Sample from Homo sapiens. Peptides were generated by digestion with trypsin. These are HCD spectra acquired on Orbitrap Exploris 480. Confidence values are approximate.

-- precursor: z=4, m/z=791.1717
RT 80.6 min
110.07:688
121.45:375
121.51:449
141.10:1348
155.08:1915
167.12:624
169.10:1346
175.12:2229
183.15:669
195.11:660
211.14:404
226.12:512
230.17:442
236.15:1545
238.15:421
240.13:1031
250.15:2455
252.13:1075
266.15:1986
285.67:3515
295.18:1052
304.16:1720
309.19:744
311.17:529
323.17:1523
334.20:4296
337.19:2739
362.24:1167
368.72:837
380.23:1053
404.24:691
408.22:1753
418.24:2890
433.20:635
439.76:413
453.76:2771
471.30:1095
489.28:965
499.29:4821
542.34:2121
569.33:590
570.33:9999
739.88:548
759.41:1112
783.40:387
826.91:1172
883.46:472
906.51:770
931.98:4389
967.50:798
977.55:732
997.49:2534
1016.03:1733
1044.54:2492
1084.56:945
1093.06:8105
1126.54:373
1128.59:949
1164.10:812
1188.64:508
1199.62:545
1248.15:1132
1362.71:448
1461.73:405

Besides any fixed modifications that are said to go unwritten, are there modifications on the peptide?
Yes, this peptide carries a TMTpro tag on the N-terminus.

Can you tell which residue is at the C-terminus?
Arginine [R].

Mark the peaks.
y_1 175.12
y_2 304.16
y_3 433.20
y_8 997.49
y_9 1126.54
y_12^2 739.88
y_13^2 783.40
y_14^2 826.91
y_15^2 883.46
y_16^2 931.98
y_17^2 967.50
y_18^2 1016.03
y_19^2 1044.54
y_20^2 1093.06
y_21^2 1128.59
y_22^2 1164.10
y_23^2 1199.62
y_24^2 1248.15
b_1 362.24
b_2 499.29
b_2^2 250.15
b_3 570.33
b_3^2 285.67
b_4^2 334.20
b_6^2 418.24
b_7 906.51
b_7^2 453.76
b_8 977.55
b_8^2 489.28
y_12-17 1461.73
y_20-17^2 1084.56
a_2 471.30
a_3 542.34
AP-28 internal 141.10
PG internal 155.08
PP-28 internal 167.12
AP internal 169.10
PL-28 internal 183.15
PP internal 195.11
PL internal 211.14
PQ internal 226.12
PAA internal 240.13
PGP internal 252.13
APP internal 266.15
PAAA internal 311.17
PPQ internal 323.17
APPA internal 337.19
PPAAA internal 408.22
imm(H) 110.07

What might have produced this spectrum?
(+304.21)-GHAPPAAAPGPAPLSSPVREPPQLEEER
Posterior probability: 0.99
Other candidates: none

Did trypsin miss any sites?
1: after R19.